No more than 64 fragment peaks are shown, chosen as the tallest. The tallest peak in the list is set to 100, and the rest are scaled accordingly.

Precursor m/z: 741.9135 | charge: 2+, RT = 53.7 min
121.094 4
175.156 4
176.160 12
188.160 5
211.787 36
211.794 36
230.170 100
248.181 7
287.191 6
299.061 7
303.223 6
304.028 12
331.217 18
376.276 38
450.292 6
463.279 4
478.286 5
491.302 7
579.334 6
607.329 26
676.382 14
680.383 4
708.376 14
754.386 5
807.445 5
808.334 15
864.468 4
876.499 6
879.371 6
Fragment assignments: y1 +K(tmt) at 376.28 | y2 +D at 491.30 | y4 +GQ at 676.38 | y6 +TV at 876.50 | b1 +(tmt)-T at 331.22 | b2 +F at 478.29 | b3 +E at 607.33 | b4 +T at 708.38 | b5 +V at 807.45 | b6 +G at 864.47 | a1 at 303.22 | a2 at 450.29 | a3 at 579.33 | a4 at 680.38 | tag ion at 230.17
Proposed peptide: (tmt)-TFETVGQDK(tmt)
Match confidence: 99%
Elemental formula: C60[13C]8H109N13[15N]2O21; Calculated monoisotopic mass: 1481.8132 Da; Bond coverage: 8 of 8; Source protein: Medium-chain acyl-CoA ligase ACSF2, mitochondrial (Acsf2, Q8VCW8); Location: 479-487; Species: Mus musculus; Precursor neutral mass: 1481.812 Da; Order not fixed by the main ion series: none

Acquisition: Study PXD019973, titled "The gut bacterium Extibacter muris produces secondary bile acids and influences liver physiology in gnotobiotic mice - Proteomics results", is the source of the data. Origin (species): Mus musculus. Liver lysed in urea/CHAPS buffer, desalted, TMT-10-plex labelled; nano-UPLC (C18, 150 min gradient) on Q Exactive HF; search against mouse UniProt in ProteomeDiscoverer 2.2. Conditions of this sample: material: liver. enzyme=trypsin. What were the spectra measured on? Q Exactive HF.